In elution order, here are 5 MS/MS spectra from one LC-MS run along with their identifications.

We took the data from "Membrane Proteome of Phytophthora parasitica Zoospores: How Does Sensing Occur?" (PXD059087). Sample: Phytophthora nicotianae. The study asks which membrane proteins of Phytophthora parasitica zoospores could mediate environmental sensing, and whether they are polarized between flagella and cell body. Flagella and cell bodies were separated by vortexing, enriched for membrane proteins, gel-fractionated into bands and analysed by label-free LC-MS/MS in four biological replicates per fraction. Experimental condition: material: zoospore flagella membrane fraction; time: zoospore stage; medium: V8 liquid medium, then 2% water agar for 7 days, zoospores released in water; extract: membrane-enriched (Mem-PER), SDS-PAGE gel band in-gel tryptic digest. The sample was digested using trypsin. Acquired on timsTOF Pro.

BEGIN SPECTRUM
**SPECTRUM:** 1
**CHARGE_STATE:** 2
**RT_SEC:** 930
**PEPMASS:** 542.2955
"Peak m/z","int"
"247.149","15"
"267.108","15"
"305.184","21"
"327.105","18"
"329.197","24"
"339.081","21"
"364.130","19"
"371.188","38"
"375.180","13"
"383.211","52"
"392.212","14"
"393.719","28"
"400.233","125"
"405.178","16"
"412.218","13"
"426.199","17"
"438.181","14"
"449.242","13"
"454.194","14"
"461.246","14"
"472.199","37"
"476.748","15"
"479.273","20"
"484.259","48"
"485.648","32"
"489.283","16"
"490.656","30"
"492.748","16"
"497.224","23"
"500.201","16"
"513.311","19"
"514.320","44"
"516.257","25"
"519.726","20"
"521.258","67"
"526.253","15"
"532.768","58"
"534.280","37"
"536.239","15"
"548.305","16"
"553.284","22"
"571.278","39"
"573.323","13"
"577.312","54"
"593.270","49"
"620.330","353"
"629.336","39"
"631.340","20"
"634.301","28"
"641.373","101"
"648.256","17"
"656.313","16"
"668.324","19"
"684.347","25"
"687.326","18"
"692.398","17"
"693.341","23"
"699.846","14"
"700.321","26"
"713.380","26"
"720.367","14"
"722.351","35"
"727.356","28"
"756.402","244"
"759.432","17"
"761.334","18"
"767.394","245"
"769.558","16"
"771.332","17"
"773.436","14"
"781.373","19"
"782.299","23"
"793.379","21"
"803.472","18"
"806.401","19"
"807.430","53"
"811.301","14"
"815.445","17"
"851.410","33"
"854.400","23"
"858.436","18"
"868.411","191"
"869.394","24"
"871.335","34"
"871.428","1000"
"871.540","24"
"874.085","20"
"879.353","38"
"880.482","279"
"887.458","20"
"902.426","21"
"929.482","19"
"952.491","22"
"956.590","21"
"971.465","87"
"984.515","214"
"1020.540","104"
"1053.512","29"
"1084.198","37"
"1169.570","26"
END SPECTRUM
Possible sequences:
1. VLDDQLPQR (confident)
Modifications: none
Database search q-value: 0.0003
Peak labels: 383.21 is y3-NH3 | 400.23 is y3 | 513.31 is y4 | 571.28 is b5 | 641.37 is y5 | 684.35 is b6 | 756.40 is y6 | 854.40 is y7-NH3 | 871.43 is y7 | 984.52 is y8

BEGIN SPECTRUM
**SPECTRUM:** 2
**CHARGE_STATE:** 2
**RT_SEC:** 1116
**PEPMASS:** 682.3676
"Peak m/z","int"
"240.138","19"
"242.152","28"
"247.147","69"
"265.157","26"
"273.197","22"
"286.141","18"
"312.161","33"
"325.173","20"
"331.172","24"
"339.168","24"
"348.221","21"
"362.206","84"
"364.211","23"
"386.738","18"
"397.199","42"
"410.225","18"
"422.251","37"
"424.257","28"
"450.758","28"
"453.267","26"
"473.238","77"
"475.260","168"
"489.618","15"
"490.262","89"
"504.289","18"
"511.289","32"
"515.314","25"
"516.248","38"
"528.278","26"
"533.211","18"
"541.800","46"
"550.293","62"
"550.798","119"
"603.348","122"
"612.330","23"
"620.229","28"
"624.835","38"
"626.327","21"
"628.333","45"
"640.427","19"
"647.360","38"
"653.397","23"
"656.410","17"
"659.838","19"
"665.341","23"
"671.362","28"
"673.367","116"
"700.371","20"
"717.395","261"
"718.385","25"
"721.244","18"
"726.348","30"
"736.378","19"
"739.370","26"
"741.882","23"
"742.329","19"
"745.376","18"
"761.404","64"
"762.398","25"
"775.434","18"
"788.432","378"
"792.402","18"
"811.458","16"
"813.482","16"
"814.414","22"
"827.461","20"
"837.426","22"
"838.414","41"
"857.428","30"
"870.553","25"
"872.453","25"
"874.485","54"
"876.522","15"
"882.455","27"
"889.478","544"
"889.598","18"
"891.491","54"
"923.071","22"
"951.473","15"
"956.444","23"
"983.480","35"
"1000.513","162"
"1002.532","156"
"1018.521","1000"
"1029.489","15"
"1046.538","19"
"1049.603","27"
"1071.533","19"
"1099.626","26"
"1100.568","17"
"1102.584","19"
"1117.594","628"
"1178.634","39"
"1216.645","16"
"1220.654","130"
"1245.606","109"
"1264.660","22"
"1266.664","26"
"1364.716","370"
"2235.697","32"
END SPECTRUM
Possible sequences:
1. VFVETANLQSQK (confident)
Modifications: none
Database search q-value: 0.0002
Peak labels: 242.15 is internal LQ | 247.15 is b2 | 362.21 is y3 | 473.24 is y4-NH3 | 475.26 is b4 | 490.26 is y4 | 550.29 is y10-H2O++ | 603.35 is y5 | 673.37 is parent-H2O++ | 700.37 is y6-NH3 | 717.40 is y6 | 788.43 is y7 | 872.45 is y8-NH3 | 889.48 is y8 | 1000.51 is y9-H2O | 1002.53 is b9 | 1018.52 is y9 | 1100.57 is y10-NH3 | 1117.59 is y10 | 1264.66 is y11

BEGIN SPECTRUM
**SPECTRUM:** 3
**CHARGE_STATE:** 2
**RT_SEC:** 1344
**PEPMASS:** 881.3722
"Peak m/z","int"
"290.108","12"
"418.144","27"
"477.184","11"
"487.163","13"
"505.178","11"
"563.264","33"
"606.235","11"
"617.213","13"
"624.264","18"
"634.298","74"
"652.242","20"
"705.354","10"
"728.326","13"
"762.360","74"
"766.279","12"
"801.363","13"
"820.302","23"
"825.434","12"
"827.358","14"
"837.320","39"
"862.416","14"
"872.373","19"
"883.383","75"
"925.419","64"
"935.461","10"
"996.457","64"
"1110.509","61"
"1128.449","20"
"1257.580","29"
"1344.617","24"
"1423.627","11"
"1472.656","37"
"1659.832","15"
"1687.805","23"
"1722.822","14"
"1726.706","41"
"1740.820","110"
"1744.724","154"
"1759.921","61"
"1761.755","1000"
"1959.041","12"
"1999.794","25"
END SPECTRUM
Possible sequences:
1. C(+57.02)EQSFNAYQAC(+57.02)LDR (confident)
Modifications: carbamidomethylation on C1 and carbamidomethylation on C11
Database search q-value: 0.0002
Peak labels: 418.14 is b3 | 487.16 is b4-H2O | 505.18 is b4 | 563.26 is y4 | 634.30 is y5 | 652.24 is b5 | 728.33 is y12-NH3++ | 762.36 is y6 | 766.28 is b6 | 801.36 is y13++ | 820.30 is b7-NH3 | 837.32 is b7 | 872.37 is parent-H2O++ | 925.42 is y7 | 996.46 is y8 | 1110.51 is y9 | 1128.45 is b9 | 1257.58 is y10 | 1344.62 is y11 | 1472.66 is y12

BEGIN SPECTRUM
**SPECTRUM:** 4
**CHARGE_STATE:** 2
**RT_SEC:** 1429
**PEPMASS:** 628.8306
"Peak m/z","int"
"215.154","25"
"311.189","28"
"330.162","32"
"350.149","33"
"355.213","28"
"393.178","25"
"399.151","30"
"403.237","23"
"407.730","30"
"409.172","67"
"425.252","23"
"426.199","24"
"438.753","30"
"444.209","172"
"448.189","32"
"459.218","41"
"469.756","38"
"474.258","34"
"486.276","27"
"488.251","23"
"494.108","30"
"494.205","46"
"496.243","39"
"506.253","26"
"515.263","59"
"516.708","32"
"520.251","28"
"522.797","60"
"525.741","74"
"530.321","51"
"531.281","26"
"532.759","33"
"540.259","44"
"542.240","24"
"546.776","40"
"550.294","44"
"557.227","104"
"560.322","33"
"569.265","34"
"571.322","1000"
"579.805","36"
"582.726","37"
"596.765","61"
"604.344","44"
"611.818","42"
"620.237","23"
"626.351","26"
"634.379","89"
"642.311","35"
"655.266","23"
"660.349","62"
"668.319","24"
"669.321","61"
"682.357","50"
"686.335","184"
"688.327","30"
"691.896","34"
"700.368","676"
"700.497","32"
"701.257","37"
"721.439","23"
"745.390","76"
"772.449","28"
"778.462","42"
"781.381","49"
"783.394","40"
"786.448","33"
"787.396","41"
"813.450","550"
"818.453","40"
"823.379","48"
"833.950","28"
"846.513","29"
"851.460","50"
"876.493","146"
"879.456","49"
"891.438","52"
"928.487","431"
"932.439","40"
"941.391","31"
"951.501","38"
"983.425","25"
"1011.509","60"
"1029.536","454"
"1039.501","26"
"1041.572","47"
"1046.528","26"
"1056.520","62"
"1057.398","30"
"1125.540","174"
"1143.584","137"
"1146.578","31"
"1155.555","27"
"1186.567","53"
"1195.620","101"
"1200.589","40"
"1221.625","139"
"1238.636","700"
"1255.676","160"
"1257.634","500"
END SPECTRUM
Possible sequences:
1. LNTDIEPLADR (confident)
Modifications: none
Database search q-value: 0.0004
Peak labels: 426.20 is b4-H2O | 444.21 is b4 | 474.26 is y4 | 506.25 is y9-H2O++ | 515.26 is y9++ | 540.26 is b5-NH3 | 571.32 is y5 | 668.32 is b6-H2O | 669.32 is b6-NH3 | 682.36 is y6-H2O | 686.34 is b6 | 700.37 is y6 | 783.39 is b7 | 813.45 is y7 | 879.46 is b8-NH3 | 928.49 is y8 | 1011.51 is y9-H2O | 1029.54 is y9 | 1125.54 is y10-H2O | 1143.58 is y10

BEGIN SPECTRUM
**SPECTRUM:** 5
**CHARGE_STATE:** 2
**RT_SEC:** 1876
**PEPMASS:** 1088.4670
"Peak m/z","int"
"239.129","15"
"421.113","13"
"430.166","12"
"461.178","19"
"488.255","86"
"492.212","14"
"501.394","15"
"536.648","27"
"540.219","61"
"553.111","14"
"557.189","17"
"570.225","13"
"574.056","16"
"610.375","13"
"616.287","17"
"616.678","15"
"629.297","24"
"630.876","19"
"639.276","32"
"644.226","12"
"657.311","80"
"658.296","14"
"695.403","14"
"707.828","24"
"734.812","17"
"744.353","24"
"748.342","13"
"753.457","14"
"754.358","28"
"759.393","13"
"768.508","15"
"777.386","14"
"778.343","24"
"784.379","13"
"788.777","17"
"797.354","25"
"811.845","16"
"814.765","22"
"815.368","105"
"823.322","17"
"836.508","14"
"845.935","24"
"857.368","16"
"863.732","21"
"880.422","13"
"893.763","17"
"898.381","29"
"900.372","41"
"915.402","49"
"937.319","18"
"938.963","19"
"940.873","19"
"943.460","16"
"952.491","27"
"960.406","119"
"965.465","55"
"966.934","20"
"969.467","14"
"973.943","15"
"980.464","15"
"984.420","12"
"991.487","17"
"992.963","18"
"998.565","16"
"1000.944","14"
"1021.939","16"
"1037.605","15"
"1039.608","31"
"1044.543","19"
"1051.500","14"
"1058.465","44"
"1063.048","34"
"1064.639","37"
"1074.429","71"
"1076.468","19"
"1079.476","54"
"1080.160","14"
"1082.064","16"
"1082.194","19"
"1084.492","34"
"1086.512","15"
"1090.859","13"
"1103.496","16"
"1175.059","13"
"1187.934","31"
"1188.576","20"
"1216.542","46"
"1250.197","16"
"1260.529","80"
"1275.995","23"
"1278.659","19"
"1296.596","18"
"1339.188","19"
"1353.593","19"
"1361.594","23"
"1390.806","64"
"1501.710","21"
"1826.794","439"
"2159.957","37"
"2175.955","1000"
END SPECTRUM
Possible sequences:
1. ENWQVSATWNPDMEPDTR (fairly confident)
Modifications: none
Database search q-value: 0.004
Peak labels: 430.17 is b3 | 488.26 is y4 | 540.22 is b4-H2O | 639.28 is b5-H2O | 657.31 is b5 | 748.34 is y6 | 797.35 is b7-H2O | 815.37 is b7 | 960.41 is y8 | 966.93 is y16++ | 1079.48 is parent-H2O++ | 1084.49 is b9-H2O | 1216.54 is b10 | 1260.53 is y10 | 1361.59 is y11 | 2175.96 is parent